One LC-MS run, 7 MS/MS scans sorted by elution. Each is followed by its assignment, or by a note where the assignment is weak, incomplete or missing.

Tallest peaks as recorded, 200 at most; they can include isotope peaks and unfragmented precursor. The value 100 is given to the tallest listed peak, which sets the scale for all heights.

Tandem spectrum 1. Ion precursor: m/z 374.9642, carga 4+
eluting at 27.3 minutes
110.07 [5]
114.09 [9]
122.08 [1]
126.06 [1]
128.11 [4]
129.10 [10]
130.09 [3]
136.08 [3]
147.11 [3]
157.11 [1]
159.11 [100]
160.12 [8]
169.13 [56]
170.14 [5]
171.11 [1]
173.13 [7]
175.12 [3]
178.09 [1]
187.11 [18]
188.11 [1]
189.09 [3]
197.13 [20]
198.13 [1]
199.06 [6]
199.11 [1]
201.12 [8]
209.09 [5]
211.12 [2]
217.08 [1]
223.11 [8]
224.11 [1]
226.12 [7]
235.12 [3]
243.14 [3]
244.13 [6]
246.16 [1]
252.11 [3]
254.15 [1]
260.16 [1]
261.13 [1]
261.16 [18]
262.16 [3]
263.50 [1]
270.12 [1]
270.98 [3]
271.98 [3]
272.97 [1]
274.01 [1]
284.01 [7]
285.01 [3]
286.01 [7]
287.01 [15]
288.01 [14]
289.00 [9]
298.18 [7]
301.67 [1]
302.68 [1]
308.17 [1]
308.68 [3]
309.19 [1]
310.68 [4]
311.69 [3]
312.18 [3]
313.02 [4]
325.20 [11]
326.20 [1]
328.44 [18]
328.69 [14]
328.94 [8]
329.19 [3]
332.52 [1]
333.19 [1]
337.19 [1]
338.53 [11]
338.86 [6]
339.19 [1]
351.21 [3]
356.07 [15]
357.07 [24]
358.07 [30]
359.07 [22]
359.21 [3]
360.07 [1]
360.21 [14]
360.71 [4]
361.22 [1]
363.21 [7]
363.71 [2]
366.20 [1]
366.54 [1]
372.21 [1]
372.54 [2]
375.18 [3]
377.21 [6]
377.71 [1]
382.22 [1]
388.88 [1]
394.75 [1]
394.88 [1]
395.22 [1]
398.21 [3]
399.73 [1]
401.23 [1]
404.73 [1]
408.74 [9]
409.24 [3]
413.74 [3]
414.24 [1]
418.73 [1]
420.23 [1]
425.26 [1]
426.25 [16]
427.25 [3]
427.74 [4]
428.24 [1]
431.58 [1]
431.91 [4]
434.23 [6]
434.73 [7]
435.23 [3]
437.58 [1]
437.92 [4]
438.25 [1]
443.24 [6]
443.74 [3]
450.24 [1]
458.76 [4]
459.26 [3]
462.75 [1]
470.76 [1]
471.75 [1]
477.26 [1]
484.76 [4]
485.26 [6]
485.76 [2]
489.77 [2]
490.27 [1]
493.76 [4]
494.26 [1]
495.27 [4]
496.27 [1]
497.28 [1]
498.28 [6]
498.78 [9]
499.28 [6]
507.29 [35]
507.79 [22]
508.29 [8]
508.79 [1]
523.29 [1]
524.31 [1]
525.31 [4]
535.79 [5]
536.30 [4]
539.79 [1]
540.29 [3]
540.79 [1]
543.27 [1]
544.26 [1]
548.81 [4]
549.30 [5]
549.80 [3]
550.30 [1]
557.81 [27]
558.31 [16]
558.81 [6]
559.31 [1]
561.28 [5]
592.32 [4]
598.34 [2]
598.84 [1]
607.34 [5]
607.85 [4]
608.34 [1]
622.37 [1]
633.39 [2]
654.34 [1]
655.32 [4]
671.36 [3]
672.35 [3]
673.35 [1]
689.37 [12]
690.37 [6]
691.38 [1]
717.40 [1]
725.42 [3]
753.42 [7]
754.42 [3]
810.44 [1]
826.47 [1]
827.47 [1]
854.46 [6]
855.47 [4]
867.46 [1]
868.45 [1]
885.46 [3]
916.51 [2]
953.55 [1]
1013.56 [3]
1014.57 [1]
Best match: SVPVTPARPPPHNK
Assignment confidence: 0.99
Elemental formula: C67H109N21O18
Precursor neutral mass: 1495.828 Da
Fragment annotation: 147.11 (y1), 261.16 (y2), 398.21 (y3), 495.27 (y4), 592.32 (y5), 689.37 (y6), 916.51 (y8), 458.76 (y8²⁺), 1013.56 (y9), 507.29 (y9²⁺), 338.53 (y9³⁺), 557.81 (y10²⁺), 372.21 (y10³⁺), 607.34 (y11²⁺), 437.58 (y12³⁺), 328.44 (y12⁴⁺), 187.11 (b2), 129.10 (y1-H2O), 130.09 (y1-NH3), 243.14 (y2-H2O), 244.13 (y2-NH3), 477.26 (y4-H2O), 672.35 (y6-NH3), 450.24 (y8-NH3²⁺), 498.78 (y9-NH3²⁺), 548.81 (y10-H2O²⁺), 598.34 (y11-H2O²⁺), 159.11 (a2), 298.18 (PVT internal), 325.20 (PAR internal), 426.25 (TPAR internal), 543.27 (PPPHN internal), 622.37 (PVTPAR internal), 110.07 (imm(H)), 160.12 (a2 M+1), 188.11 (b2 M+1), 262.16 (y2 M+1), 326.20 (PAR internal M+1), 328.69 (y12⁴⁺ M+1), 328.94 (y12⁴⁺ M+2), 329.19 (y12⁴⁺ M+3), 338.86 (y9³⁺ M+1), 339.19 (y9³⁺ M+2), 427.25 (TPAR internal M+1), 459.26 (y8²⁺ M+1), 496.27 (y4 M+1), 499.28 (y9-NH3²⁺ M+1), 507.79 (y9²⁺ M+1), 508.29 (y9²⁺ M+2), 508.79 (y9²⁺ M+3), 549.30 (y10-H2O²⁺ M+1), 558.31 (y10²⁺ M+1), 558.81 (y10²⁺ M+2), 559.31 (y10²⁺ M+3), 598.84 (y11-H2O²⁺ M+1), 607.85 (y11²⁺ M+1), 673.35 (y6-NH3 M+1), 690.37 (y6 M+1), 691.38 (y6 M+2), 1014.57 (y9 M+1)

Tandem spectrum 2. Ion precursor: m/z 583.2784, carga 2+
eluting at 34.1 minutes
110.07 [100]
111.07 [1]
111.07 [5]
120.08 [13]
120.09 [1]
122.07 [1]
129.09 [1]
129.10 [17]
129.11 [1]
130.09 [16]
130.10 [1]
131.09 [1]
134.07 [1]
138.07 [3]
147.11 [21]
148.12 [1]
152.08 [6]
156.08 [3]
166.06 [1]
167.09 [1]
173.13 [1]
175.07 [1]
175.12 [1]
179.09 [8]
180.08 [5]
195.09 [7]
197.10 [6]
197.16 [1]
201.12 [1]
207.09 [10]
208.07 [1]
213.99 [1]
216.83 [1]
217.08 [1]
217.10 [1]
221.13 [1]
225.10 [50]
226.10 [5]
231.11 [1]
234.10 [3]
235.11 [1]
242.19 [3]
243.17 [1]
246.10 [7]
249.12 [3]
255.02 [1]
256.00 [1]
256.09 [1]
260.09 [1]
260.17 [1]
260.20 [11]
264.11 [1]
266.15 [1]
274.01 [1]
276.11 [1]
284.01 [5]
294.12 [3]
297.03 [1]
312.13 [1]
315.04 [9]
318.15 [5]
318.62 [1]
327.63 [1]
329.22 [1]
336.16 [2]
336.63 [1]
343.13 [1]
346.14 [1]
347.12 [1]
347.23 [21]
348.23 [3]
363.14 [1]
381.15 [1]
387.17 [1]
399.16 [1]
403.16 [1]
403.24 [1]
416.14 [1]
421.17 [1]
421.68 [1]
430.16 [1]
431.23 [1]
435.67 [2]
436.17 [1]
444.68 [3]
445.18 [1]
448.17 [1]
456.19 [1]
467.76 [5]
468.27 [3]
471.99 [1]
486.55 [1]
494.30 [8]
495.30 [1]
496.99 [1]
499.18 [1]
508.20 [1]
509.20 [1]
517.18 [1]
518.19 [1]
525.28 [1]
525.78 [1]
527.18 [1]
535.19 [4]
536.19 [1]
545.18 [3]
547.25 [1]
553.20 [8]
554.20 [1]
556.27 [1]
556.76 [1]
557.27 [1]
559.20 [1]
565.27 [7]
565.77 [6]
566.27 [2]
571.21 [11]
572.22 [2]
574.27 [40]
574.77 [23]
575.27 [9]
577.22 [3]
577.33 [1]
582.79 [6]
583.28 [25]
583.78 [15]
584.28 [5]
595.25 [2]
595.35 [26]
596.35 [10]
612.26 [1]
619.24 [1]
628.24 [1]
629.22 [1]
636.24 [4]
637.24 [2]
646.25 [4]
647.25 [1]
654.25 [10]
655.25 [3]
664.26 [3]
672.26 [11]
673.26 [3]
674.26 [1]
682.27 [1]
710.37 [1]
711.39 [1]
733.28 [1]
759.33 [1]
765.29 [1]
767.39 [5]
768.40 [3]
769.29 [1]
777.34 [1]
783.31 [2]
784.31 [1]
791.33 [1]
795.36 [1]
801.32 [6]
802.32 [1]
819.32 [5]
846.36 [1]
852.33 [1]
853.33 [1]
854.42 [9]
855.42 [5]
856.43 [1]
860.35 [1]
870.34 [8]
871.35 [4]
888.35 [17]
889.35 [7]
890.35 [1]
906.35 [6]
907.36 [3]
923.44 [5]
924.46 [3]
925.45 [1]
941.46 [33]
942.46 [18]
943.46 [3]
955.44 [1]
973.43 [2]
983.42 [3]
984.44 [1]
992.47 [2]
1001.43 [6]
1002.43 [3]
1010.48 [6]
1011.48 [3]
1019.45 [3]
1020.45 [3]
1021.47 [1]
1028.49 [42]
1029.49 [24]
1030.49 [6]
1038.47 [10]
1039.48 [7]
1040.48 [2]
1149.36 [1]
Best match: HSSSGDTFSLK
Assignment confidence: 0.99
Elemental formula: C49H76N14O19
Precursor neutral mass: 1164.542 Da
Fragment annotation: 147.11 (y1), 260.20 (y2), 347.23 (y3), 494.30 (y4), 595.35 (y5), 710.37 (y6), 767.39 (y7), 854.42 (y8), 941.46 (y9), 1028.49 (y10), 225.10 (b2), 312.13 (b3), 399.16 (b4), 571.21 (b6), 672.26 (b7), 336.63 (b7²⁺), 819.32 (b8), 906.35 (b9), 1019.45 (b10), 129.10 (y1-H2O), 130.09 (y1-NH3), 242.19 (y2-H2O), 243.17 (y2-NH3), 329.22 (y3-H2O), 577.33 (y5-H2O), 1010.48 (y10-H2O), 207.09 (b2-H2O), 294.12 (b3-H2O), 381.15 (b4-H2O), 553.20 (b6-H2O), 654.25 (b7-H2O), 327.63 (b7-H2O²⁺), 801.32 (b8-H2O), 888.35 (b9-H2O), 444.68 (b9-H2O²⁺), 1001.43 (b10-H2O), 197.10 (a2), 791.33 (a8), 574.27 (parent-H2O²⁺), 583.28 (parent²⁺), 173.13 (SL-CO internal), 175.07 (SS internal), 201.12 (SL internal), 217.08 (DT internal), 217.10 (FS-H2O internal), 221.13 (TF-CO internal), 231.11 (TF-H2O internal), 235.11 (FS internal), 249.12 (TF internal), 260.09 (SGD internal), 318.15 (TFS-H2O internal), 336.16 (TFS internal), 347.12 (SSGD internal), 421.17 (GDTF internal), 110.07 (imm(H)), 120.08 (imm(F)), 111.07 (imm(H) M+1), 131.09 (y1-NH3 M+1), 148.12 (y1 M+1), 226.10 (b2 M+1), 348.23 (y3 M+1), 445.18 (b9-H2O²⁺ M+1), 495.30 (y4 M+1), 554.20 (b6-H2O M+1), 572.22 (b6 M+1), 574.77 (parent-H2O²⁺ M+1), 575.27 (parent-H2O²⁺ M+2), 583.78 (parent²⁺ M+1), 584.28 (parent²⁺ M+2), 596.35 (y5 M+1), 655.25 (b7-H2O M+1), 673.26 (b7 M+1), 768.40 (y7 M+1), 802.32 (b8-H2O M+1), 855.42 (y8 M+1), 856.43 (y8 M+2), 889.35 (b9-H2O M+1), 890.35 (b9-H2O M+2), 907.36 (b9 M+1), 942.46 (y9 M+1), 943.46 (y9 M+2), 1002.43 (b10-H2O M+1), 1011.48 (y10-H2O M+1), 1020.45 (b10 M+1), 1029.49 (y10 M+1), 1030.49 (y10 M+2)

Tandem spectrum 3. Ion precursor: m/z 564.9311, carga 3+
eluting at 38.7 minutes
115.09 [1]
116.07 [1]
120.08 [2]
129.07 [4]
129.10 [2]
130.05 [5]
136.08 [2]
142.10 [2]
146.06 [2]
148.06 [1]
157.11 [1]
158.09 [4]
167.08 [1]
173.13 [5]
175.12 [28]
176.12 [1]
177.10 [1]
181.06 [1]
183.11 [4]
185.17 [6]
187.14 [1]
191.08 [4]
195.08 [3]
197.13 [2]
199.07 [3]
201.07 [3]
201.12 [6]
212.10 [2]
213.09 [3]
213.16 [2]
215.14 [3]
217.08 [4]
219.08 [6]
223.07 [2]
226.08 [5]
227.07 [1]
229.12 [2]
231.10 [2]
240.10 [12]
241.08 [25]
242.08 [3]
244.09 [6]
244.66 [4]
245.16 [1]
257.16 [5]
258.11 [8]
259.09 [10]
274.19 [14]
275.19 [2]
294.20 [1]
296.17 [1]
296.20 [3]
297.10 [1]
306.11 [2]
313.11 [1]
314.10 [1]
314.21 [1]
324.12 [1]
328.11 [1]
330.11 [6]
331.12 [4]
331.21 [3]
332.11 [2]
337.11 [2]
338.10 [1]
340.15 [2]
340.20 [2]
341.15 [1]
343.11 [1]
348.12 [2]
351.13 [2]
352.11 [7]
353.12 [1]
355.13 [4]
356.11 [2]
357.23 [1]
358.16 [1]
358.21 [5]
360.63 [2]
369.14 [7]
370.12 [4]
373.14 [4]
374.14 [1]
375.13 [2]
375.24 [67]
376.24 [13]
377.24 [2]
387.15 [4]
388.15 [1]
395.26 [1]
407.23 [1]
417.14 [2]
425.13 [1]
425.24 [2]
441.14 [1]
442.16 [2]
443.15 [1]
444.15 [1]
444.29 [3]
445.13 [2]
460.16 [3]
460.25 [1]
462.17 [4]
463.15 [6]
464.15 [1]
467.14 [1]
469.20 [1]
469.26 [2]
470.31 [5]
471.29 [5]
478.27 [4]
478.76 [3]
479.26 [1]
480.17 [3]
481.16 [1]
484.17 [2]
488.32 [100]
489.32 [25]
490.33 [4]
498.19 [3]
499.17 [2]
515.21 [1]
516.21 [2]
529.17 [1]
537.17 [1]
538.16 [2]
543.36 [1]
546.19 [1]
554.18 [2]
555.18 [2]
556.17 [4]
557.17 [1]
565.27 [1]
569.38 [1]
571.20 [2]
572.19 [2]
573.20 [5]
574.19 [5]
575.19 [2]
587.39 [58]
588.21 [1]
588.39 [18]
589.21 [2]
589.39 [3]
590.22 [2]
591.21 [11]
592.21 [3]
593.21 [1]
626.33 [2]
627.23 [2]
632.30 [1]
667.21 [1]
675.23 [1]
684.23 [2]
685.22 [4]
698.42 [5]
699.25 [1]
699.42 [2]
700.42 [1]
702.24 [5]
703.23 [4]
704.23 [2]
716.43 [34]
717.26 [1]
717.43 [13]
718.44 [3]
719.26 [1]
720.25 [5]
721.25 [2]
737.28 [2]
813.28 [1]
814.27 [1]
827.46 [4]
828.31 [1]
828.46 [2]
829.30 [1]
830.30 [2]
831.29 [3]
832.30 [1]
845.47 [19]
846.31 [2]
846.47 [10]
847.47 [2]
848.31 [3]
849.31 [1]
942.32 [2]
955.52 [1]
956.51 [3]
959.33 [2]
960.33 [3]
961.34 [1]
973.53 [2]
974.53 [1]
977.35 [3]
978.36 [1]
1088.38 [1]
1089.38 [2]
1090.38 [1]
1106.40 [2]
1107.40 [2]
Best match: MSEN[Deamidated]QEQEEVITVR
Assignment confidence: 0.55
Other contenders: MSENQ[Deamidated]EQEEVITVR, probability 0.40
Precursor neutral mass: 1691.771 Da
Fragment annotation for the leading candidate: 175.12 (y1), 274.19 (y2), 375.24 (y3), 488.32 (y4), 244.66 (y4²⁺), 587.39 (y5), 294.20 (y5²⁺), 716.43 (y6), 845.47 (y7), 973.53 (y8), 219.08 (b2), 348.12 (b3), 463.15 (b4), 591.21 (b5), 720.25 (b6), 848.31 (b7), 977.35 (b8), 1106.40 (b9), 157.11 (y1-H2O), 158.09 (y1-NH3), 257.16 (y2-NH3), 357.23 (y3-H2O), 358.21 (y3-NH3), 470.31 (y4-H2O), 471.29 (y4-NH3), 569.38 (y5-H2O), 698.42 (y6-H2O), 827.46 (y7-H2O), 955.52 (y8-H2O), 956.51 (y8-NH3), 478.27 (y8-H2O²⁺), 201.07 (b2-H2O), 330.11 (b3-H2O), 445.13 (b4-H2O), 573.20 (b5-H2O), 574.19 (b5-NH3), 702.24 (b6-H2O), 703.23 (b6-NH3), 830.30 (b7-H2O), 831.29 (b7-NH3), 960.33 (b8-NH3), 1088.38 (b9-H2O), 1089.38 (b9-NH3), 191.08 (a2), 173.13 (TV-CO internal), 183.11 (TV-H2O internal), 185.17 (VI-CO internal), 187.14 (IT-CO internal), 197.13 (IT-H2O internal), 199.07 (SE-H2O internal), 201.12 (TV internal), 213.16 (VI internal), 215.14 (IT internal), 217.08 (SE internal), 229.12 (EV internal), 231.10 (EE-CO internal), 240.10 (QE-H2O internal), 241.08 (EE-H2O internal), 244.09 (N[Deamidated]Q internal), 258.11 (QE internal), 259.09 (EE internal), 296.20 (VIT-H2O internal), 314.21 (VIT internal), 340.15 (EEV-H2O internal), 355.13 (EN[Deamidated]Q-H2O internal), 358.16 (EEV internal), 369.14 (EQE-H2O internal), 373.14 (EN[Deamidated]Q internal), 387.15 (EQE internal), 460.16 (SEN[Deamidated]Q internal), 515.21 (QEQE internal), 176.12 (y1 M+1), 242.08 (EE-H2O internal M+1), 245.16 (y4²⁺ M+1), 275.19 (y2 M+1), 374.14 (EN[Deamidated]Q internal M+1), 376.24 (y3 M+1), 377.24 (y3 M+2), 388.15 (EQE internal M+1), 464.15 (b4 M+1), 489.32 (y4 M+1), 490.33 (y4 M+2), 575.19 (b5-NH3 M+1), 588.39 (y5 M+1), 589.39 (y5 M+2), 592.21 (b5 M+1), 699.42 (y6-H2O M+1), 700.42 (y6-H2O M+2), 704.23 (b6-NH3 M+1), 717.43 (y6 M+1), 718.44 (y6 M+2), 721.25 (b6 M+1), 828.46 (y7-H2O M+1), 832.30 (b7-NH3 M+1), 846.47 (y7 M+1), 849.31 (b7 M+1), 961.34 (b8-NH3 M+1), 974.53 (y8 M+1), 978.36 (b8 M+1), 1090.38 (b9-NH3 M+1), 1107.40 (b9 M+1)

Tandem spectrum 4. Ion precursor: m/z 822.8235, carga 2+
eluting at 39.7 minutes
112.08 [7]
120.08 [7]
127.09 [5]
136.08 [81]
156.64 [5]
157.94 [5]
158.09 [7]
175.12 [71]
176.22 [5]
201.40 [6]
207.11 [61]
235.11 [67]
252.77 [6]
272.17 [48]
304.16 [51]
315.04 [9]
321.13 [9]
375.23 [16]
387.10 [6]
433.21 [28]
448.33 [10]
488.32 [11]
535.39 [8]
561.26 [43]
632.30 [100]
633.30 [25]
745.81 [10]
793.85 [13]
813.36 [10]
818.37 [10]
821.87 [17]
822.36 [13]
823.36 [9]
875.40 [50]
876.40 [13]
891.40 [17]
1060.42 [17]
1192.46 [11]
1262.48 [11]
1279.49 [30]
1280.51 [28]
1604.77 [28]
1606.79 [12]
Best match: [Carbamyl]-YAMSNC[Carbamidomethyl]GWAQEER
Assignment confidence: 0.90
Elemental formula: C67H97N21O24S2
Precursor neutral mass: 1643.632 Da
Fragment annotation: 175.12 (y1), 304.16 (y2), 433.21 (y3), 561.26 (y4), 632.30 (y5), 818.37 (y6), 875.40 (y7), 158.09 (y1-NH3), 136.08 (imm(Y)), 633.30 (y5 M+1), 876.40 (y7 M+1)

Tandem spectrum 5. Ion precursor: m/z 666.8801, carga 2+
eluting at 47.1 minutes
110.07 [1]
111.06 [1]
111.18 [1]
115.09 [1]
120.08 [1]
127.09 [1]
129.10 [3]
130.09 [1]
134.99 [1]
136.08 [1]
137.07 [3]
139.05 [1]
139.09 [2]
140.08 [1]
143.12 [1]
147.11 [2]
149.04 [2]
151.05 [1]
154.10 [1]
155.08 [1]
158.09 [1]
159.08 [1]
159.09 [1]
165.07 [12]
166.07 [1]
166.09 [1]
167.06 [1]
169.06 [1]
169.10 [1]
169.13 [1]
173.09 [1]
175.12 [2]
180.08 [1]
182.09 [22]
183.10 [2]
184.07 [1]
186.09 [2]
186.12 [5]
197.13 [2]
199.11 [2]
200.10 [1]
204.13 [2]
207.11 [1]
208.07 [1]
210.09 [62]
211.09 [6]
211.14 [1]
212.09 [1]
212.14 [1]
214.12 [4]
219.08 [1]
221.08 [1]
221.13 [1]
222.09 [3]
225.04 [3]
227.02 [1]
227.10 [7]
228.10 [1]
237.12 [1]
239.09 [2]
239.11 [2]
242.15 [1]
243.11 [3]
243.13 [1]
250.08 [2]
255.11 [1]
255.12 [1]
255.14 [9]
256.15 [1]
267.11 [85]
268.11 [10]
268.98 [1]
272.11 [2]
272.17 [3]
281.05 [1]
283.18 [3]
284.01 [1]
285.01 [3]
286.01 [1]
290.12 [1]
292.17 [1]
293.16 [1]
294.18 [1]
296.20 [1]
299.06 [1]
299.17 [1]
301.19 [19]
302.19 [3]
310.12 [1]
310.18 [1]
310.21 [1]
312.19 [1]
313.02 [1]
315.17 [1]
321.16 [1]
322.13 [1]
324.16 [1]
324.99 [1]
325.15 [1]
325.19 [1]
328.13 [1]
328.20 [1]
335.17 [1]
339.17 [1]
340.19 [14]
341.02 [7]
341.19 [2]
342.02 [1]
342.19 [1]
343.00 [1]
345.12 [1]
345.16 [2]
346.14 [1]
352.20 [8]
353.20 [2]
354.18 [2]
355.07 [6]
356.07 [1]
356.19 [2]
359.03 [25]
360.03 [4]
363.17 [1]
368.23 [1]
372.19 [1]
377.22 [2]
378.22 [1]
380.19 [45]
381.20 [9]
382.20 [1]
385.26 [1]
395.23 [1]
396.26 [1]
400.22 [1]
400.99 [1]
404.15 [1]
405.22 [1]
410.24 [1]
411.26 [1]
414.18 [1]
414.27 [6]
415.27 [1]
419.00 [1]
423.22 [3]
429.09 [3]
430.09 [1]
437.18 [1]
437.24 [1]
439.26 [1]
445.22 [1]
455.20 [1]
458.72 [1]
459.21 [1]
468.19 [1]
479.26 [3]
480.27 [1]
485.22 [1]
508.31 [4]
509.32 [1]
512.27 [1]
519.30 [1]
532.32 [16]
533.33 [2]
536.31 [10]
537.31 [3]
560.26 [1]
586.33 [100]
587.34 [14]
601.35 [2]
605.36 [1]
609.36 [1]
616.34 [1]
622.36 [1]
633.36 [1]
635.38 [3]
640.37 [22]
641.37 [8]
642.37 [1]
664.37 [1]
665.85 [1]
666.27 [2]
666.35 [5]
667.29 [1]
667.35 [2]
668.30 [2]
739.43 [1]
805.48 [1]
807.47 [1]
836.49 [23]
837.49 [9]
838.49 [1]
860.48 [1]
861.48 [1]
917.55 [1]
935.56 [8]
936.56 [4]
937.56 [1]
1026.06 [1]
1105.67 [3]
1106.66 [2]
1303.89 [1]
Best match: [Acetyl]-NAGLVPVPELPGK
Assignment confidence: 0.99
Elemental formula: C61H101N15O18
Precursor neutral mass: 1331.746 Da
Fragment annotation: 147.11 (y1), 204.13 (y2), 301.19 (y3), 414.27 (y4), 640.37 (y6), 739.43 (y7), 836.49 (y8), 935.56 (y9), 1105.67 (y11), 129.10 (y1-H2O), 130.09 (y1-NH3), 186.12 (y2-H2O), 283.18 (y3-H2O), 396.26 (y4-H2O), 622.36 (y6-H2O), 917.55 (y9-H2O), 210.09 (b2-H2O), 267.11 (b3-H2O), 380.19 (b4-H2O), 479.26 (b5-H2O), 200.10 (a2), 127.09 (PG-CO internal), 155.08 (PG internal), 169.13 (VP-CO internal), 197.13 (VP internal), 199.11 (PE-CO internal), 211.14 (LP internal), 227.10 (PE internal), 242.15 (AGL internal), 294.18 (PVP internal), 296.20 (VPV internal), 310.21 (LVP internal), 340.19 (PEL internal), 423.22 (PVPE internal), 437.24 (PELP internal), 439.26 (VPEL internal), 536.31 (PVPEL internal), 633.36 (PVPELP internal), 211.09 (b2-H2O M+1), 228.10 (PE internal M+1), 268.11 (b3-H2O M+1), 302.19 (y3 M+1), 341.19 (PEL internal M+1), 342.19 (PEL internal M+2), 381.20 (b4-H2O M+1), 382.20 (b4-H2O M+2), 415.27 (y4 M+1), 480.27 (b5-H2O M+1), 537.31 (PVPEL internal M+1), 641.37 (y6 M+1), 642.37 (y6 M+2), 837.49 (y8 M+1), 838.49 (y8 M+2), 936.56 (y9 M+1), 937.56 (y9 M+2)

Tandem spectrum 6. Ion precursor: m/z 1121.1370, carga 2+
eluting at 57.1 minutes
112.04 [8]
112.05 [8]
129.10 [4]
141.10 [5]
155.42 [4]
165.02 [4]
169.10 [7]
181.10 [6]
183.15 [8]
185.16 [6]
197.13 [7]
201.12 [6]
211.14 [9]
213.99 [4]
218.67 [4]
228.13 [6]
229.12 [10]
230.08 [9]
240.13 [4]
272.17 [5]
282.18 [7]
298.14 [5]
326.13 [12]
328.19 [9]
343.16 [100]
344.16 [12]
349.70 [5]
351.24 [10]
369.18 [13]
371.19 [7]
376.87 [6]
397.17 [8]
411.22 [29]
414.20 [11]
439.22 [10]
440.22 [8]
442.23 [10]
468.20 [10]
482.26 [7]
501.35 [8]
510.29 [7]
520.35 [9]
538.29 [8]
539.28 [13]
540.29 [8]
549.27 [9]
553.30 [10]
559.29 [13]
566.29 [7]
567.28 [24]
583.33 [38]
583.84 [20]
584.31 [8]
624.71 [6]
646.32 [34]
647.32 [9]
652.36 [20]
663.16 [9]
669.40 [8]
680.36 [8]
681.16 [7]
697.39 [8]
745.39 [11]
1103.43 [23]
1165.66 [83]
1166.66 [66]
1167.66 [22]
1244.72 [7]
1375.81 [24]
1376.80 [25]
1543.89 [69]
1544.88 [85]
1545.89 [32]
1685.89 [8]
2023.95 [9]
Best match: LNDLVAAPAPIPPLLVSGGPGSGK as its M+1 isotope
Assignment confidence: 0.90
Elemental formula: C102H170N26O30
Precursor neutral mass: 2240.259 Da (M+1 peak)
Fragment annotation: 559.29 (y7), 646.32 (y8), 745.39 (y9), 1165.66 (y13), 583.33 (y13²⁺), 1375.81 (y15), 1543.89 (y17), 228.13 (b2), 343.16 (b3), 697.39 (b7), 129.10 (y1-H2O), 326.13 (b3-NH3), 439.22 (b4-NH3), 538.29 (b5-NH3), 680.36 (b7-NH3), 669.40 (a7), 141.10 (AP-CO internal), 169.10 (AP internal), 183.15 (PI-CO internal), 201.12 (DL-CO internal), 211.14 (PI internal), 229.12 (DL internal), 230.08 (ND internal), 240.13 (AAP internal), 282.18 (API internal), 328.19 (DLV internal), 442.23 (NDLV internal), 344.16 (b3 M+1), 647.32 (y8 M+1), 1166.66 (y13 M+1), 1167.66 (y13 M+2), 1376.80 (y15 M+1), 1544.88 (y17 M+1), 1545.89 (y17 M+2)

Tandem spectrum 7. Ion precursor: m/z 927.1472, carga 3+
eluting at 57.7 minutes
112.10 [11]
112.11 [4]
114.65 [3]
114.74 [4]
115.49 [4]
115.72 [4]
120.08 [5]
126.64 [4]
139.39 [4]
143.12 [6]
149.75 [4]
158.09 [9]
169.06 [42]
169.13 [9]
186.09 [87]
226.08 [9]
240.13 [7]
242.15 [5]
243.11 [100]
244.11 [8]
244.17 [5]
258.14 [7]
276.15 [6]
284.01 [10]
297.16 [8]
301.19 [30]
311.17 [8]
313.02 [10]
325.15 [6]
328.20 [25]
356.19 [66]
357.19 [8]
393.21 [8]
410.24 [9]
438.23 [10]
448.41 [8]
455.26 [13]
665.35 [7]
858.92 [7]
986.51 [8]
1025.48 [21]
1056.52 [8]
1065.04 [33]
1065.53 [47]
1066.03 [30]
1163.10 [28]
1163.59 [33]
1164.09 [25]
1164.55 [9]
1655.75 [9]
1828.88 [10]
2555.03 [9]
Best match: NAGLVPVPELPGKSTFFGTSDEFIEK
Assignment confidence: 0.90
Elemental formula: C128H195N29O40
Precursor neutral mass: 2778.420 Da
Fragment annotation: 276.15 (y2), 665.35 (y5), 1025.48 (y9), 1065.04 (y19²⁺), 1163.10 (y21²⁺), 186.09 (b2), 243.11 (b3), 356.19 (b4), 455.26 (b5), 258.14 (y2-H2O), 1056.52 (y19-NH3²⁺), 169.06 (b2-NH3), 226.08 (b3-NH3), 438.23 (b5-NH3), 158.09 (a2), 328.20 (a4), 242.15 (AGL internal), 120.08 (imm(F)), 244.11 (b3 M+1), 357.19 (b4 M+1), 1065.53 (y19²⁺ M+1), 1066.03 (y19²⁺ M+2), 1163.59 (y21²⁺ M+1), 1164.09 (y21²⁺ M+2)

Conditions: The sample under study is from Homo sapiens. The proteins had been digested by trypsin. The spectra were recorded with HCD fragmentation.